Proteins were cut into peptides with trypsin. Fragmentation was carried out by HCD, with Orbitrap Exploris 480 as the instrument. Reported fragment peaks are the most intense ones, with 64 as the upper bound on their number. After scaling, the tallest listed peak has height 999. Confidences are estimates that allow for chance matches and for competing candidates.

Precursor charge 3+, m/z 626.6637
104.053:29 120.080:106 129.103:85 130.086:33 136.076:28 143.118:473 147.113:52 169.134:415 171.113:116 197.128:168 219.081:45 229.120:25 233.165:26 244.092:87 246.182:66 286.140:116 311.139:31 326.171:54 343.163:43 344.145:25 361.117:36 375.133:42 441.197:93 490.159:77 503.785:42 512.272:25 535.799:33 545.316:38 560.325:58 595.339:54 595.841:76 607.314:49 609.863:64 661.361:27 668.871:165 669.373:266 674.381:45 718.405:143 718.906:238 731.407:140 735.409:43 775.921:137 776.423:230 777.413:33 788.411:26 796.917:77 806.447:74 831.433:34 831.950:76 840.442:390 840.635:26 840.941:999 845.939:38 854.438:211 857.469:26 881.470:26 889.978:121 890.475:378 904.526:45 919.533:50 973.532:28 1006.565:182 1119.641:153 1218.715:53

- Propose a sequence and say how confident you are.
  GLDMNEVLSLAKTMEVK - secure, 99%

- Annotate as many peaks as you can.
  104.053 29 immonium M
120.080 106 ?
129.103 85 y(1)-H2O
130.086 33 y(1)-NH3
136.076 28 ?
143.118 473 a(2)
147.113 52 y(1)
169.134 415 ?
171.113 116 b(2)
197.128 168 ?
219.081 45 ?
229.120 25 ?
233.165 26 ?
244.092 87 ?
246.182 66 y(2)
286.140 116 b(3)
311.139 31 ?
326.171 54 ?
343.163 43 NEV internal
344.145 25 ?
361.117 36 DMN internal
375.133 42 MNE internal
441.197 93 ?
490.159 77 DMNE internal
503.785 42 y(9)++
512.272 25 ?
535.799 33 ?
545.316 38 ?
560.325 58 y(10)++
595.339 54 ?
595.841 76 ?
607.314 49 y(5)
609.863 64 y(11)++
661.361 27 ?
668.871 165 ?
669.373 266 ?
674.381 45 y(12)++
718.405 143 ?
718.906 238 ?
731.407 140 y(13)++
735.409 43 y(6)
775.921 137 ?
776.423 230 ?
777.413 33 ?
788.411 26 y(14)-NH3++
796.917 77 y(14)++
806.447 74 y(7)
831.433 34 ?
831.950 76 ?
840.442 390 ?
840.635 26 ?
840.941 999 ?
845.939 38 ?
854.438 211 y(15)++
857.469 26 ?
881.470 26 ?
889.978 121 ?
890.475 378 ?
904.526 45 ?
919.533 50 y(8)
973.532 28 ?
1006.565 182 y(9)
1119.641 153 y(10)
1218.715 53 y(11)

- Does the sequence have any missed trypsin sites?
  Cleavage was missed after K12, for a total of 1.

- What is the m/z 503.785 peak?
  m/z 503.785 is due to y(9)++, that is, the last 9 residues (SLAKTMEVK), charge 2+.